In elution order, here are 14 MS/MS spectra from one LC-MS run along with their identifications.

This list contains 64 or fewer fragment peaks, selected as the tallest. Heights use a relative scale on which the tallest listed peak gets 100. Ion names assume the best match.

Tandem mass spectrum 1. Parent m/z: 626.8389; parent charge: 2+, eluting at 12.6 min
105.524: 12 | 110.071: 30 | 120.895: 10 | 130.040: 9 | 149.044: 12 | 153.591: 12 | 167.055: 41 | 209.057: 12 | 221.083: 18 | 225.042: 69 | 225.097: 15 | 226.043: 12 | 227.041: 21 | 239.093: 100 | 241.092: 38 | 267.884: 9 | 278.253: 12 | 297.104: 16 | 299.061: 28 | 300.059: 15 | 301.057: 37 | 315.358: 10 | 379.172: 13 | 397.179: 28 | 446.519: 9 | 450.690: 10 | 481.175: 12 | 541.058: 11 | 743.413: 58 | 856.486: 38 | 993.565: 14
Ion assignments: 743.41 is y7 | 856.49 is y8 | 110.07 is Imm-H | 397.18 is b4 | 993.57 is y9 | 379.17 is b4-H2O
Candidate sequences:
1. TASHIAQGQIAR [90%]
Error: -4.1 ppm
Intensity explained: 25%
Source protein: Protein TolQ (tolQ, A0A0K2GHI7)

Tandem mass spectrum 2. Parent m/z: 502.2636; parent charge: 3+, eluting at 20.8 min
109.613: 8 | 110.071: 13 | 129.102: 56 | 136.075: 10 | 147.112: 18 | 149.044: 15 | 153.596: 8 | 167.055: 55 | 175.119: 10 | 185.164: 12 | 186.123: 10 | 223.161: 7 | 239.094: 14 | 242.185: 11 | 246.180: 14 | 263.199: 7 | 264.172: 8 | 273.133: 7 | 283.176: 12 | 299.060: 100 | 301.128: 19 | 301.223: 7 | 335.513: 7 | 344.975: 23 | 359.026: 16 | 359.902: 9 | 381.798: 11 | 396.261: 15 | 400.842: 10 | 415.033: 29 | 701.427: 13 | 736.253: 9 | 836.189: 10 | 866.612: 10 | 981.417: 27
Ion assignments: 129.10 is y1-H2O | 981.42 is y8 | 147.11 is y1 | 246.18 is y2 | 283.18 is b3 | 136.08 is Imm-Y
Candidate sequences:
1. KPGKLPADC[Carbamidomethyl]YEVK [90%]
Error: -4.4 ppm
Intensity explained: 23%
Source protein: Adenine phosphoribosyltransferase (apt, A0A0K2G9E4)

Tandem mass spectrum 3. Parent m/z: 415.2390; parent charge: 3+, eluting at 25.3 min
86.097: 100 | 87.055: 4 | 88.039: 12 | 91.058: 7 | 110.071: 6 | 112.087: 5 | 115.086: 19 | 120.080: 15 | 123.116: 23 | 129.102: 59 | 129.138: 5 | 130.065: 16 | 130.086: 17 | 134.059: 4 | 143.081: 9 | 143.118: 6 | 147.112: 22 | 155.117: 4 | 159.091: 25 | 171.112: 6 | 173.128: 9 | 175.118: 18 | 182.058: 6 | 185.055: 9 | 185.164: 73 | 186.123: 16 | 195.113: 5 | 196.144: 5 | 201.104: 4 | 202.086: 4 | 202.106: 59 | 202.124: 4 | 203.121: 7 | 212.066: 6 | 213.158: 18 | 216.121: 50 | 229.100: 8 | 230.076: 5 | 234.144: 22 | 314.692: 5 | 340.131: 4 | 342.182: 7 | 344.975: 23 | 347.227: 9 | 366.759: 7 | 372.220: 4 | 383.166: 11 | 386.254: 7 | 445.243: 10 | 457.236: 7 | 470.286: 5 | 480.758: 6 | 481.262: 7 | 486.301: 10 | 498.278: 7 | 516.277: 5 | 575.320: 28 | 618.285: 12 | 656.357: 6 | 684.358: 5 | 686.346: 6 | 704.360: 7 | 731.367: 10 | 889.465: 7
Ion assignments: 86.10 is Imm-L/I | 185.16 is a2 | 129.10 is y1-H2O | 575.32 is y5 | 234.14 is y2 | 147.11 is y1 | 213.16 is b2 | 130.09 is y1-NH3 | 445.24 is y8++ | 347.23 is y3 | 704.36 is y6 | 342.18 is internal PML | 481.26 is y9++ iso1 | 889.47 is y8 | 686.35 is y6-H2O | 480.76 is y9++ | 516.28 is y10++
Candidate sequences:
1. LVAAGKEPMLSK [99%]
Error: -4.4 ppm
Intensity explained: 44%
Source protein: Uncharacterized protein (NITMOv2_3627, A0A0K2GGQ6)

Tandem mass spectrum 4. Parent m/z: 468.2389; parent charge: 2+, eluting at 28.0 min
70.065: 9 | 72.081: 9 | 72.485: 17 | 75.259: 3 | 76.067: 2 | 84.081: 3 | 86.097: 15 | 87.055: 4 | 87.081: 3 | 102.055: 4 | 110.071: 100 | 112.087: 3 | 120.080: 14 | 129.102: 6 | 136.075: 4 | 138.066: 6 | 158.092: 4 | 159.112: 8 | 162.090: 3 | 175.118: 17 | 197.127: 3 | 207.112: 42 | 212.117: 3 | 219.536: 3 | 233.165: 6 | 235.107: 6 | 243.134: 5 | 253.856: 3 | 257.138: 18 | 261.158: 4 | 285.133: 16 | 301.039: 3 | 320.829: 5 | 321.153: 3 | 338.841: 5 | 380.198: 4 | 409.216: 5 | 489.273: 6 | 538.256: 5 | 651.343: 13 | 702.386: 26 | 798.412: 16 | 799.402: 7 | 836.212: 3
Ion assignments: 110.07 is Imm-H | 207.11 is internal AY-CO | 257.14 is a2 | 175.12 is y1 | 798.41 is y6 | 285.13 is b2 | 86.10 is Imm-L/I | 120.08 is Imm-F | 651.34 is y5 | 235.11 is internal AY | 233.17 is internal FL-CO | 538.26 is y4 | 243.13 is internal LE | 409.22 is y3 | 136.08 is Imm-Y | 261.16 is internal FL | 102.06 is Imm-E | 158.09 is y1-NH3 | 321.15 is y2-NH3 | 112.09 is Imm-R-NH3
Candidate sequences:
1. HFLEAYR [99%]
Error: -3.0 ppm
Intensity explained: 67%
Source protein: Nif-specific regulatory protein NifA (nifA, A0A0K2GIZ6)

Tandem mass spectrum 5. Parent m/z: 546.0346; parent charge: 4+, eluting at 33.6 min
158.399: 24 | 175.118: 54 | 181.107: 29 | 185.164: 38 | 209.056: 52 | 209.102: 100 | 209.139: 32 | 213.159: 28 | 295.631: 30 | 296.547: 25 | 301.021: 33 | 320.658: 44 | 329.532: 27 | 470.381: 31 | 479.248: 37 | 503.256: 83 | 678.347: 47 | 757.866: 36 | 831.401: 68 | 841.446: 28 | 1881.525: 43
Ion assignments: 503.26 is y5 | 831.40 is y15++ | 175.12 is y1 | 320.66 is y6++ | 185.16 is a2 | 757.87 is y14++ | 213.16 is b2
Candidate sequences:
1. LVAHVFC[Carbamidomethyl]AVRPPGHHAEAGR [90%]
Error: -3.7 ppm
Intensity explained: 39%
Source protein: Histone deacetylase domain-containing protein (NITMOv2_3599, A0A0K2GGC5)

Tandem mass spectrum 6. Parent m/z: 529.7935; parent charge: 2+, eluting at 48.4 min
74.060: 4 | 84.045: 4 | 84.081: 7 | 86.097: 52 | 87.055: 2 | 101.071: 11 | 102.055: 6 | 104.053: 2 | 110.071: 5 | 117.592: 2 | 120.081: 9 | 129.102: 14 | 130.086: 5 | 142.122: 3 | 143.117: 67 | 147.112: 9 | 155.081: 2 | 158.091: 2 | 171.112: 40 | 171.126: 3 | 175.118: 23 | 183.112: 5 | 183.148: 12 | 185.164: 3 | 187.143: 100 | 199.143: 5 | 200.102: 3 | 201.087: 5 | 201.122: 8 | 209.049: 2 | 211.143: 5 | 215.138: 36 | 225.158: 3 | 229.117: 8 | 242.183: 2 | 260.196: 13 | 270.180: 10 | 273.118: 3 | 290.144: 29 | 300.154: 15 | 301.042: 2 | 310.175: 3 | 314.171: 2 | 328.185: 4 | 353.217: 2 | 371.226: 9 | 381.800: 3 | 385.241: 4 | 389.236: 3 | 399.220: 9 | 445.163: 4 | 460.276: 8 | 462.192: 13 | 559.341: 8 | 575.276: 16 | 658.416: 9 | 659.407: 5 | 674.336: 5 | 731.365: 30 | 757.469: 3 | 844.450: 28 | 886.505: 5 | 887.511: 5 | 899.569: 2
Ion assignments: 187.14 is a2 | 86.10 is Imm-L/I | 215.14 is b2 | 731.37 is y7 | 290.14 is y2 | 844.45 is y8 | 175.12 is y1 | 575.28 is y5 | 462.19 is y4 | 270.18 is internal IGV | 74.06 is a1 | 385.24 is b4 | 445.16 is y4-NH3 | 273.12 is y2-NH3 | 158.09 is y1-NH3
Candidate sequences:
1. TIIGVIGDDR [99%]
Error: -4.1 ppm
Intensity explained: 49%
Source protein: Phospho-2-dehydro-3-deoxyheptonate aldolase (aroF, A0A0K2G860)
Probably mixed in: AVEVVVAELK (2+, m/z 528.82): 147.11 is y1 | 171.11 is b2 | 260.20 is y2 | 300.15 is b3 | 389.24 is y3 | 399.22 is b4 | 460.28 is y4 | 559.34 is y5

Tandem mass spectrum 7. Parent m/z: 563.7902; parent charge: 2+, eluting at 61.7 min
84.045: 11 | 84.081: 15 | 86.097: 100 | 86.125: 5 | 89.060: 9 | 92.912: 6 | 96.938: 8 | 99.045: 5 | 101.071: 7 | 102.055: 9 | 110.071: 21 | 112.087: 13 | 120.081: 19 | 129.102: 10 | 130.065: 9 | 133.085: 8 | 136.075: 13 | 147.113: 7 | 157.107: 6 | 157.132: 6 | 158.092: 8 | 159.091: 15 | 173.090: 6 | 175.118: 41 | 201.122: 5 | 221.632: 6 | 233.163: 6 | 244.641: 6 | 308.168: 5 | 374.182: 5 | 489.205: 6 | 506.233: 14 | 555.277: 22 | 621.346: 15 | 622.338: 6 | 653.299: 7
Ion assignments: 86.10 is Imm-L/I | 175.12 is y1 | 555.28 is precursor-NH3++ | 120.08 is Imm-F | 159.09 is Imm-W | 621.35 is y4 | 506.23 is b4 | 112.09 is Imm-R-NH3 | 158.09 is y1-NH3 | 653.30 is b5 | 157.11 is y1-H2O | 489.21 is b4-NH3 | 374.18 is b3-NH3
Candidate sequences:
1. RFSDFWLR [90%]
Error: -5.4 ppm
Intensity explained: 59%
Source protein: LPS-assembly protein LptD (NITMOv2_1443, A0A0K2GA99)

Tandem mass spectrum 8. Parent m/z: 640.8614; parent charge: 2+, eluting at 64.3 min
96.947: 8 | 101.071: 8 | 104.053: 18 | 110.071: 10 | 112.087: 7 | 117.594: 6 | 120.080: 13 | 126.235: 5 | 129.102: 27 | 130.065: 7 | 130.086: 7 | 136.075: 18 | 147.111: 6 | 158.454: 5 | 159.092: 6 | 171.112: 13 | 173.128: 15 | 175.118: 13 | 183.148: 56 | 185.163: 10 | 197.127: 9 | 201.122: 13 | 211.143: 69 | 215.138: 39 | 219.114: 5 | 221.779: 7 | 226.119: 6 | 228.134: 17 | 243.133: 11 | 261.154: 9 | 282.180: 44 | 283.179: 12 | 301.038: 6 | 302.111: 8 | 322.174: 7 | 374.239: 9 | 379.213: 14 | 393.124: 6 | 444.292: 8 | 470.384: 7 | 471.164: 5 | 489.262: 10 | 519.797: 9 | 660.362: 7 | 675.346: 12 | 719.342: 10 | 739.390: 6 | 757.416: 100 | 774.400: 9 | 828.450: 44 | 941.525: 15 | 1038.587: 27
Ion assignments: 757.42 is y7 | 828.45 is y8 | 282.18 is internal PLA | 215.14 is a2 | 1038.59 is y10 | 941.53 is y9 | 379.21 is y7++ | 175.12 is y1 | 243.13 is b2 | 519.80 is y10++ | 444.29 is y4 | 660.36 is y6 | 112.09 is Imm-R-NH3 | 322.17 is b3-H2O
Candidate sequences:
1. EIPLAPSELVGR [99%]
Error: -4.2 ppm
Intensity explained: 42%
Source protein: DNA-directed RNA polymerase subunit beta (rpoB, A0A0K2GAJ6)
Probably mixed in: LGGM[Oxidation]MVWDLNK (2+, m/z 640.31): 147.11 is y1 | 171.11 is b2 | 228.13 is b3 | 261.15 is y2 | 374.24 is y3 | 489.26 is y4 | 675.35 is y5

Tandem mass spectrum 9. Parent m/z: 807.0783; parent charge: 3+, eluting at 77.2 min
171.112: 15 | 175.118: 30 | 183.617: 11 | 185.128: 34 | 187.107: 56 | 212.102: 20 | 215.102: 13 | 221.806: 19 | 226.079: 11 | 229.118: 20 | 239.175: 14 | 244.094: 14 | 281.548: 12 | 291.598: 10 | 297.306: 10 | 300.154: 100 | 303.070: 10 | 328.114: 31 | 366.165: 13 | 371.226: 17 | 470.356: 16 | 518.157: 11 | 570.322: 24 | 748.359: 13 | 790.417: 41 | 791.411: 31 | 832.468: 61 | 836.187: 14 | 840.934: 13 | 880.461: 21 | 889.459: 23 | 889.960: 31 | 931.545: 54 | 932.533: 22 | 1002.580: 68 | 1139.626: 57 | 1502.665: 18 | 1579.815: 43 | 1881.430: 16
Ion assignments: 300.15 is b3 | 1002.58 is y10 | 832.47 is y8 | 1139.63 is y11 | 187.11 is internal DV-CO | 931.55 is y9 | 1579.82 is y15 | 790.42 is y15++ | 185.13 is b2 | 889.96 is y17++ iso1 | 328.11 is internal PDD | 175.12 is y1 | 570.32 is y11++ | 889.46 is y17++ | 880.46 is y17-H2O++ | 229.12 is internal LD | 212.10 is internal NP | 371.23 is internal TVGI | 171.11 is internal AV | 244.09 is internal EN | 840.93 is y16++ | 215.10 is internal DV | 226.08 is internal EN-H2O
Candidate sequences:
1. ALDVENPTPDDIHAVGTVGIVMR [90%]
Error: -3.4 ppm
Intensity explained: 77%
Source protein: Lon protease (lon, A0A0K2GGH6)

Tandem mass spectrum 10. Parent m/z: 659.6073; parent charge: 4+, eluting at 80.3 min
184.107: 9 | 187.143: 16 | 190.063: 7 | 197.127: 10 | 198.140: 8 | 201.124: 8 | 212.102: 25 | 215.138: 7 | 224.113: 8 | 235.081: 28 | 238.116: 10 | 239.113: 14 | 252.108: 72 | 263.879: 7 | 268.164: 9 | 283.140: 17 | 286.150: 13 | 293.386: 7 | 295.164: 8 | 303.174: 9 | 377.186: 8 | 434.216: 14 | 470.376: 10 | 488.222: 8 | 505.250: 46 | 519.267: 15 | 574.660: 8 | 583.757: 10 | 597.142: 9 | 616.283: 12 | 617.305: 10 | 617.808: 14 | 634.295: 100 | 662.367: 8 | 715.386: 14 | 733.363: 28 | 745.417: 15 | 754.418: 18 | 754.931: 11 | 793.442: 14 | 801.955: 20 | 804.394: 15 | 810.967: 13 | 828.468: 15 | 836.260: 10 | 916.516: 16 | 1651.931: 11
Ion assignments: 634.30 is y5 | 252.11 is b2 | 505.25 is y4 | 235.08 is b2-NH3 | 733.36 is y6 | 212.10 is internal PN | 801.96 is b16-H2O++ | 754.42 is b15++ | 283.14 is internal PNA | 916.52 is b18++ | 187.14 is internal LT-CO | 828.47 is b8 | 519.27 is b5 | 745.42 is b15-H2O++ | 804.39 is y7 | 715.39 is b7 | 434.22 is y3 | 810.97 is b16++ | 286.15 is y2-NH3 | 616.28 is y5-H2O | 197.13 is internal PV | 184.11 is internal PN-CO | 268.16 is internal PGL | 303.17 is y2 | 488.22 is y4-NH3 | 224.11 is a2 | 201.12 is internal SI | 215.14 is internal LT
Candidate sequences:
1. NHPGLPVIILTAHGSIPNAVEAMQR [99%]
Error: -2.4 ppm
Intensity explained: 76%
Source protein: Putative DNA-binding response regulator in two-component system (yfhA, A0A0K2GCF9)

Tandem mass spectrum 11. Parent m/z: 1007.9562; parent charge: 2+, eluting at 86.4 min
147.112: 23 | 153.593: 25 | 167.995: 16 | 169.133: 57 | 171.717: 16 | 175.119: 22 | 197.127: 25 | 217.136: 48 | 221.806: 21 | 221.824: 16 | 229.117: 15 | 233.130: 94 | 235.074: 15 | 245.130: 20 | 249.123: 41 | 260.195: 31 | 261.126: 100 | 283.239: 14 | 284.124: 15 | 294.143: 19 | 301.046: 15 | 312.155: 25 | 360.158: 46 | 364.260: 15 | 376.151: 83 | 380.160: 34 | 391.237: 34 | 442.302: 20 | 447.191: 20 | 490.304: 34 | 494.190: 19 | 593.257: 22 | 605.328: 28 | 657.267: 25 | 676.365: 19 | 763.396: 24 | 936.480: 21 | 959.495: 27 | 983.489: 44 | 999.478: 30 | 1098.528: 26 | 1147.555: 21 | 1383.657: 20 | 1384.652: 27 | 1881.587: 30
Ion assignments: 261.13 is b2 | 233.13 is a2 | 376.15 is b3 | 983.49 is y9 | 391.24 is y3 | 490.30 is y4 | 260.20 is y2 | 605.33 is y5 | 197.13 is b2-CH4SO | 312.16 is b3-CH4SO | 763.40 is y7 | 147.11 is y1 | 447.19 is b4 | 676.37 is y6
Candidate sequences:
1. M[Oxidation]LDASSTFYGYSADVMLK [99%]
Error: -4.2 ppm
Intensity explained: 43%

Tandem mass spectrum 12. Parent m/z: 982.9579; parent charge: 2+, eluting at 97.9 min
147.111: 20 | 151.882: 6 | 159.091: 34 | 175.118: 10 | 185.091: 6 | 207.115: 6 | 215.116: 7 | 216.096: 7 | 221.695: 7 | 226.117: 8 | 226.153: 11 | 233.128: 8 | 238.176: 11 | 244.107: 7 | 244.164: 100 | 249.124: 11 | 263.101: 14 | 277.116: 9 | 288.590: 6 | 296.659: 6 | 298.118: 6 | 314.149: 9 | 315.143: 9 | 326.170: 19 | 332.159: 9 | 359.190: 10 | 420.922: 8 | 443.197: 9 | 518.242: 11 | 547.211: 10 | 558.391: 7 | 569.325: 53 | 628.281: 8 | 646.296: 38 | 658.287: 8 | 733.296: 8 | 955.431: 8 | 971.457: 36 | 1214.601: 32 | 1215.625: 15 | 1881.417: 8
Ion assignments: 244.16 is y2 | 569.33 is y5 | 646.30 is internal PSFWQ | 159.09 is Imm-W | 1214.60 is y10 | 147.11 is y1 | 326.17 is internal PID | 263.10 is b2 | 226.15 is y2-H2O | 359.19 is y3 | 547.21 is b6-H2O | 332.16 is internal PSF | 314.15 is internal PSF-H2O | 315.14 is internal WQ | 226.12 is internal QP | 733.30 is b7-H2O | 216.10 is internal GTG | 244.11 is internal GW | 185.09 is internal PS
Candidate sequences:
1. FDSGTGWPSFWQPIDPK [90%]
Error: -4.7 ppm
Intensity explained: 66%
Source protein: peptide-methionine (R)-S-oxide reductase (msrB, A0A0K2GDQ0)

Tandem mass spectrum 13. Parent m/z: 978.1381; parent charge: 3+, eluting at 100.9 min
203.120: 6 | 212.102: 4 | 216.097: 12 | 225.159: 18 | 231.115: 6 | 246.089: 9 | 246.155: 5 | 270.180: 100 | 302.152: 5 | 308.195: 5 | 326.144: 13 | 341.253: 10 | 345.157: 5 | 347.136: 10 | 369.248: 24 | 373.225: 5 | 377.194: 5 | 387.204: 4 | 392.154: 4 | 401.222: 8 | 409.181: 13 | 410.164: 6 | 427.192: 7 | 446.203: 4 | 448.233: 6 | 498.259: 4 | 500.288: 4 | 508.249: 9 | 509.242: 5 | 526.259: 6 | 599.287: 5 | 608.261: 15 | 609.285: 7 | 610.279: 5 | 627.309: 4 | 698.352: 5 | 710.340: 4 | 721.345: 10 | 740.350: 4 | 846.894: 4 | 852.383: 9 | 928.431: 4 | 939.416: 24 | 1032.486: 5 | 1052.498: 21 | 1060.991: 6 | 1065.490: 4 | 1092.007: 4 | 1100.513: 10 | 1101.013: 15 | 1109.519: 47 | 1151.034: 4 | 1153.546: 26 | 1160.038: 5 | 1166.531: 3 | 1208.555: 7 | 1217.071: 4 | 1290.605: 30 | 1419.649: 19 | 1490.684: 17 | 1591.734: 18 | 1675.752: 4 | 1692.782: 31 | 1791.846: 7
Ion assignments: 270.18 is b3 | 1109.52 is y21++ | 1692.78 is y15 | 1290.61 is y11 | 1153.55 is y10 | 939.42 is y8 | 369.25 is b4 | 1052.50 is y9 | 1419.65 is y12 | 1591.73 is y14 | 1490.68 is y13 | 1101.01 is y21-NH3++ | 608.26 is y5 | 326.14 is internal PGGN | 216.10 is internal NT | 341.25 is a4 | 1100.51 is y21-H2O++ | 347.14 is internal MNT | 721.35 is y6 | 852.38 is y7 | 246.09 is internal MN | 1791.85 is y16 | 1208.56 is y23-NH3++ | 427.19 is internal PGGNT | 1060.99 is y20++ | 203.12 is internal VM-CO | 526.26 is internal PGGNTV | 231.12 is internal VM | 448.23 is y4 | 1032.49 is y19++ | 1160.04 is y22++ | 345.16 is internal VMN | 698.35 is b7-NH3 | 246.16 is y2 | 377.19 is y3 | 846.89 is y15++ | 446.20 is internal VMNT | 1151.03 is y22-H2O++ | 1675.75 is y15-NH3 | 500.29 is b5 | 212.10 is internal PGG | 1217.07 is y23++
Candidate sequences:
1. GIVVMNTPGGNTVTTAEHTLSMIC[Carbamidomethyl]AMAR [99%]
Error: -5.1 ppm
Intensity explained: 82%
Source protein: D-3-phosphoglycerate dehydrogenase (serA, A0A0K2GHQ9)

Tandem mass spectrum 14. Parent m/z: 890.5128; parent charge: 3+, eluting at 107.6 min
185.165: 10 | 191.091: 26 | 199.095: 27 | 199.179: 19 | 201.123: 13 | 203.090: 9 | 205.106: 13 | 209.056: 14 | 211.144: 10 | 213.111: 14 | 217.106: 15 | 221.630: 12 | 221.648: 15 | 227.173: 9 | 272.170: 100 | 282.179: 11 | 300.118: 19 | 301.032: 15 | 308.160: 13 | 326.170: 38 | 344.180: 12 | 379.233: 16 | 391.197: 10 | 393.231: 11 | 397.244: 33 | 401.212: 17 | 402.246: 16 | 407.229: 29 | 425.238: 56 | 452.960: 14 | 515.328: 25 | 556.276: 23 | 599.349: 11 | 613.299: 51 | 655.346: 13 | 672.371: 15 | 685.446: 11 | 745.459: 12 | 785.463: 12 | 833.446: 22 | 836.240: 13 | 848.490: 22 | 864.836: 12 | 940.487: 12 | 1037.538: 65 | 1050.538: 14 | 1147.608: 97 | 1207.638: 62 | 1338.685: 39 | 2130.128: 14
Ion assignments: 1147.61 is y11 | 515.33 is y5 | 848.49 is y8 | 199.18 is a2 | 402.25 is y4 | 1050.54 is y10 | 785.46 is b7 | 685.45 is y7 | 227.17 is b2
Candidate sequences:
1. LIPALYNLLLDGLLPSDYAVLGLGR [90%]
Error: -1.4 ppm
Intensity explained: 19%
Source protein: Glucose-6-phosphate 1-dehydrogenase (zwf1, A0A0K2GB65)

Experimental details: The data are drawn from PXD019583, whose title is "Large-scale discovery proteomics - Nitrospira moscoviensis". Sample source (organism): Nitrospira moscoviensis. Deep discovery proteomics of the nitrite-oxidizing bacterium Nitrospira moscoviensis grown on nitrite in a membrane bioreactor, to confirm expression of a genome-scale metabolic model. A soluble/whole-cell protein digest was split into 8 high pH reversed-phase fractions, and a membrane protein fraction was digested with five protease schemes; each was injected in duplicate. Digestion: trypsin. Acquisition instrument: Q Exactive.